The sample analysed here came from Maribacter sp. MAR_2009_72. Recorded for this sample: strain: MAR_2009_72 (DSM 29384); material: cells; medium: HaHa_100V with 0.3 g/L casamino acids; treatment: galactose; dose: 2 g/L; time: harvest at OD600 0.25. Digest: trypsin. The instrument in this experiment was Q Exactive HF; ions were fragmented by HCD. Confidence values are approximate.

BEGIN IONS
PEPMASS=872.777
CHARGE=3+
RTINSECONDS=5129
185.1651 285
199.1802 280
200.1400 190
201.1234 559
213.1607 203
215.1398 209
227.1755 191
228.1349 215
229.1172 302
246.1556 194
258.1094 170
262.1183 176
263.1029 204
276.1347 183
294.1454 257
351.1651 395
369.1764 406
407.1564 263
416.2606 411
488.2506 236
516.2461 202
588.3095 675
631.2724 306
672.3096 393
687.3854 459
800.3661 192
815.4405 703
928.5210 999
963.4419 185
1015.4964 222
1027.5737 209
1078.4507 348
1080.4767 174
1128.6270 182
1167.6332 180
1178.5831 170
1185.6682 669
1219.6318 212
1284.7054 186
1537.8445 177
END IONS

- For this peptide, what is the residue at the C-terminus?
  Arginine (R)

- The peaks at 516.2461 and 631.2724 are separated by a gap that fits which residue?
  Measured gap 115.0263 versus residue mass 115.0269: a match to aspartate (D).

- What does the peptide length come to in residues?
  26 residues long.

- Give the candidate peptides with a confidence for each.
  [-17.0265]-QLSGFDATATLDEVGTVLQVGDGIAR
ID confidence: very strong

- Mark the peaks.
    928.52 y9+
  815.44 y8+
  588.31 y6+
  1185.67 y12+
  201.12 internal LS
  687.39 y7+
  416.26 y4+
  369.18 b4+
  351.17 b4-H2O+
  631.27 b6+
  229.12 internal LD
  185.17 internal VL-CO
  407.16 internal SGFD
  294.15 b3-H2O+
  488.25 a5+
  228.13 internal QV
  215.14 internal TL
  1027.57 y10+
  263.10 internal FD
  213.16 internal VL
  516.25 b5+
  246.16 y2+
  200.14 internal QV-CO
  1128.63 y11+
  1167.63 y12-H2O+

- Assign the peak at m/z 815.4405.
  m/z 815.4405: y8+, the last 8 residues (QVGDGIAR), charge 1+.

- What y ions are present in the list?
  y2, y4, y6, y7, y8, y9, y10, y11 and y12.

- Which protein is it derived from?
  ATP synthase subunit alpha (atpA, A0A223V425, Maribacter cobaltidurans), residues 16 to 41.

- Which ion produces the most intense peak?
  Assignment for m/z 928.5210: y9+, i.e. the last 9 residues (LQVGDGIAR), charge 1+.